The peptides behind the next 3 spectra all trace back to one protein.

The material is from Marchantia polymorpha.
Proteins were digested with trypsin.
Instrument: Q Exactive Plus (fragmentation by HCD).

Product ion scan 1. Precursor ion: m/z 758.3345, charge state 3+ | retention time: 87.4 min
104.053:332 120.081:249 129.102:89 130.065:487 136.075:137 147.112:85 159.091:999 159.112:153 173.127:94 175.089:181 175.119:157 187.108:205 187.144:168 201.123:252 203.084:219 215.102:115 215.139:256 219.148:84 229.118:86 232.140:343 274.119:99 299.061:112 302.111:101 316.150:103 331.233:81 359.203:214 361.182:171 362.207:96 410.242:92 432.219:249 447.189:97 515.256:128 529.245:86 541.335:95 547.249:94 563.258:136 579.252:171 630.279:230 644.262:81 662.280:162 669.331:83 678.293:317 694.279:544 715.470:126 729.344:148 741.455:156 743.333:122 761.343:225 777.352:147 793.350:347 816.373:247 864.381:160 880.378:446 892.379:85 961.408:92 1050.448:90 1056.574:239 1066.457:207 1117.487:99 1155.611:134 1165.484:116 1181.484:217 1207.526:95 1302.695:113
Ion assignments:
immonium M 104.053
immonium W 159.091
int. SV-CO 159.112
int. SL-CO 173.127
a2+ 175.089
y1+ 175.119
int. SV 187.108
int. SL 201.123
b2+ 203.084
int. VD 215.102
int. LD 229.118
y2+ 232.140
int. WS 274.119
int. DW 302.111
int. SLD 316.150
y3+ 361.182
y4+ 432.219
int. MSLD 447.189
y5-CH4SO+ 515.256
b6-H2O+ 529.245
b6+ 547.249
y5+ 579.252
y6-CH4SO+ 630.279
b7-H2O+ 644.262
b7+ 662.280
y6+ 694.279
y7-CH4SO+ 729.344
b8-H2O+ 743.333
b8+ 761.343
y7+ 793.350
y8+ 880.378
b9+ 892.379
b10-H2O+ 961.408
y9+ 1066.457
y10-CH4SO+ 1117.487
y10+ 1181.484
b12+ 1207.526
Top hit: MATSGVDVMSLDWSVDM[Oxidation]AEGR
How sure: 0.99

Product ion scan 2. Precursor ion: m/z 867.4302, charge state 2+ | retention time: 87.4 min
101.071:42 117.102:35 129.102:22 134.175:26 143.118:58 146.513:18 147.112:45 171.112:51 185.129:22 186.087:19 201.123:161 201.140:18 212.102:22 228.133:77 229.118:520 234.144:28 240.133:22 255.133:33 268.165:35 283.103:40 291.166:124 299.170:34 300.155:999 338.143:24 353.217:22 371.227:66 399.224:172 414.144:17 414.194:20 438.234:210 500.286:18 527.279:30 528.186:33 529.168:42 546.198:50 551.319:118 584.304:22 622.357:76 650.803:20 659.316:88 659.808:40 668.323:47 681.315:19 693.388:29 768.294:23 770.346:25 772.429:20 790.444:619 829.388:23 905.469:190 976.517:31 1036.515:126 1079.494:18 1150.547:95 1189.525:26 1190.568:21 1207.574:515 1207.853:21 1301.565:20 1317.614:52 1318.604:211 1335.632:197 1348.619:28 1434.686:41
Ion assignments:
immonium Q 101.071
y1-H2O+ 129.102
int. AV-CO 143.118
y1+ 147.112
int. AV 171.112
int. LA 185.129
int. QG 186.087
a2+ 201.123
int. VQ 228.133
b2+ 229.118
y2+ 234.144
int. PAA 240.133
y3+ 291.166
int. AVQ 299.170
b3+ 300.155
int. PAAL 353.217
a4+ 371.227
b4+ 399.224
y4+ 438.234
int. PAALF 500.286
b5+ 527.279
y5+ 551.319
b6+ 584.304
y6+ 622.357
y13-H2O++ 659.316
y13-NH3++ 659.808
y13++ 668.323
b7-NH3+ 681.315
y7+ 693.388
y8-H2O+ 772.429
y8+ 790.444
b8+ 829.388
y9+ 905.469
y10+ 1036.515
y11+ 1150.547
y12+ 1207.574
y13-H2O+ 1317.614
y13-NH3+ 1318.604
y13+ 1335.632
y14+ 1434.686
Top hit: DLAVQGNMDPAALFGSK
How sure: 0.99

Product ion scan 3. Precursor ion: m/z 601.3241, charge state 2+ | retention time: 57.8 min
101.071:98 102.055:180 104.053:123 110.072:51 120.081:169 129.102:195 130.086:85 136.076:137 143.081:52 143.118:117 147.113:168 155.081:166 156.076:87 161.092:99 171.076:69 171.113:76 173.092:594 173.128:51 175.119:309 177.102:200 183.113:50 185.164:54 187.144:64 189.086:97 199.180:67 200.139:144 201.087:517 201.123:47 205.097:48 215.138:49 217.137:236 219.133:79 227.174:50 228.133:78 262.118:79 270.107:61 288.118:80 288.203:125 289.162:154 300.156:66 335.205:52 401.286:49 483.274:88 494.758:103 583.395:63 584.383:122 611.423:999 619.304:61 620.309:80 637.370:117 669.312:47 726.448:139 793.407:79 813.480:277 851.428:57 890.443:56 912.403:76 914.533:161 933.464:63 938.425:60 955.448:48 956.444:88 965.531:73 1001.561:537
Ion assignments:
immonium E 102.055
int. ST-CO 161.092
int. ST-H2O 171.076
a2+ 173.092
y1+ 175.119
int. ST 189.086
int. IL-CO 199.180
b2+ 201.087
int. IL 227.174
b3-H2O+ 270.107
b3+ 288.118
y2+ 288.203
y3+ 401.286
y5+ 611.423
y6+ 726.448
y7+ 813.480
y8+ 914.533
y9+ 1001.561
Top hit: AESTSDPILLR
How sure: 0.99

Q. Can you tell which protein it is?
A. Uroporphyrinogen decarboxylase (AXG93_4461s1010, A0A176WS67).

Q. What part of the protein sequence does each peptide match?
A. AESTSDPILLR (64-74), MATSGVDVMSLDWSVDMAEGR (320-340), DLAVQGNMDPAALFGSK (346-362).

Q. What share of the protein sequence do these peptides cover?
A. The protein has 410 residues and they cover 49 of them (12%).